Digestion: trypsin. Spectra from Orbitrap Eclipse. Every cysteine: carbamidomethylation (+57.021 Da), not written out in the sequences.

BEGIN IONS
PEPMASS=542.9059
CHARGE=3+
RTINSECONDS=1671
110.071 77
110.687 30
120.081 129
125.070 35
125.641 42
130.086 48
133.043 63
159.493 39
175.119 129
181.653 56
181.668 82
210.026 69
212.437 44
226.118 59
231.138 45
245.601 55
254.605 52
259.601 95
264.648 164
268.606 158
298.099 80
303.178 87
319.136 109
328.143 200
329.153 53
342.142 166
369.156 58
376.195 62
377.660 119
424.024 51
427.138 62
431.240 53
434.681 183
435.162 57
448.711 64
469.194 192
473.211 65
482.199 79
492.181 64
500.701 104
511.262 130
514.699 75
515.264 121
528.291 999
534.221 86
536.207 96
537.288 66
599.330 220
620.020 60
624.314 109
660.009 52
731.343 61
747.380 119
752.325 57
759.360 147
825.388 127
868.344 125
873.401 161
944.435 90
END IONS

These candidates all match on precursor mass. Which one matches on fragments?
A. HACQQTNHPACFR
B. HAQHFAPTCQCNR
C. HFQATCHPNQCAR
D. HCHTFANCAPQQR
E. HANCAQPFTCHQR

Chosen: D (HCHTFANCAPQQR).

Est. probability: 0.99
Ion assignments:
ion	m/z
y4	528.291
y5	599.330
b7^2	434.681
b5^2	342.142
y4^2	264.648
y7	873.401
b4^2	268.606
y6	759.360
y4-17	511.262
y1	175.119
imm(F)	120.081
b7	868.344
b6^2	377.660
b4	536.207
b4-18^2	259.601
y8	944.435
y2	303.178
b2	298.099
imm(H)	110.071
b8^2	514.699
imm(C(cam))	133.043
int(PQ)	226.118
b3	435.162
y3	431.240